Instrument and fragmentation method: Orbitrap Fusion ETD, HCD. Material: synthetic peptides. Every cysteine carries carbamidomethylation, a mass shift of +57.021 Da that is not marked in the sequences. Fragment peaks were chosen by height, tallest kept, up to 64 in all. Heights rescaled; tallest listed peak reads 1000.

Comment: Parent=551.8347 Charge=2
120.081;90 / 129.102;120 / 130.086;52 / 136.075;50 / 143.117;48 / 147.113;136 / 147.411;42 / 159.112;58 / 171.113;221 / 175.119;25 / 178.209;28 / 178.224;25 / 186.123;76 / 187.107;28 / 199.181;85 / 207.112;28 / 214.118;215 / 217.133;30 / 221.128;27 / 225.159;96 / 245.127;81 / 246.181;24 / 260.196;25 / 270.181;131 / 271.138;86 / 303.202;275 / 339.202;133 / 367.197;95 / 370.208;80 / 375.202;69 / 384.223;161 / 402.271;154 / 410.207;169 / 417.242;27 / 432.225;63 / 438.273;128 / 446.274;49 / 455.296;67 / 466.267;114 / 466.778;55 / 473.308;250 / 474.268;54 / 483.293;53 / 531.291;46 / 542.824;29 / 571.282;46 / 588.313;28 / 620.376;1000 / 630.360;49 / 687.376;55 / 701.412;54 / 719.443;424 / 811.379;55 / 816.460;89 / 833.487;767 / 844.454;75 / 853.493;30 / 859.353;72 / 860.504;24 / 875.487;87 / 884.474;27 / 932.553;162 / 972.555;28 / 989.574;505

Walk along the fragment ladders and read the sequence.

With a charge of 2+, the precursor at m/z 551.8347 amounts to 1101.655 Da as a neutral molecule.

Start at 19.018 (water plus a proton) and follow the y series from the C-terminus:
y1 147.113: +128.095 = K
y2 246.181: +99.068 = V
y3 303.202: +57.021 = G
y4 402.271: +99.069 = V
y5 473.308: +71.037 = A
y6 620.376: +147.068 = F
y7 719.443: +99.067 = V
y8 833.487: +114.044 = N
y9 932.553: +99.066 = V
y10 989.574: +57.021 = G
Subtract the last y ion from the whole peptide (MH+): 113.09 = L/I

b series | from N-terminus | start H+ (1.007):
b2 171.113: +170.106 = a mass that would fit A + V, or G + L/I
b3 270.181: +99.068 = V
b4 384.223: +114.042 = N
b5 483.293: +99.070 = V
b6 630.360: +147.067 = F

The peptide in the match is LGVNVFAVGVK, at 1101.655 Da by calculation. Caveat: nothing in these steps tells L from I.

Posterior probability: 99%
Fragment annotation:
* 120.081 = imm F
* 129.102 = y1-H2O
* 130.086 = y1-NH3
* 143.117 = a2
* 147.113 = y1
* 171.113 = b2
* 186.123 = internal VN-CO
* 214.118 = internal VN
* 246.181 = y2
* 270.181 = b3
* 271.138 = internal GVN
* 303.202 = y3
* 367.197 = b4-NH3
* 370.208 = internal GVNV
* 375.202 = internal FAVG
* 384.223 = b4
* 402.271 = y4
* 417.242 = y8++
* 432.225 = internal NVFA
* 455.296 = a5
* 466.267 = b5-NH3
* 466.778 = y9++
* 473.308 = y5
* 483.293 = b5
* 542.824 = prec-H2O++
* 620.376 = y6
* 630.360 = b6
* 719.443 = y7
* 816.460 = y8-NH3
* 833.487 = y8
* 932.553 = y9
* 972.555 = y10-NH3
* 989.574 = y10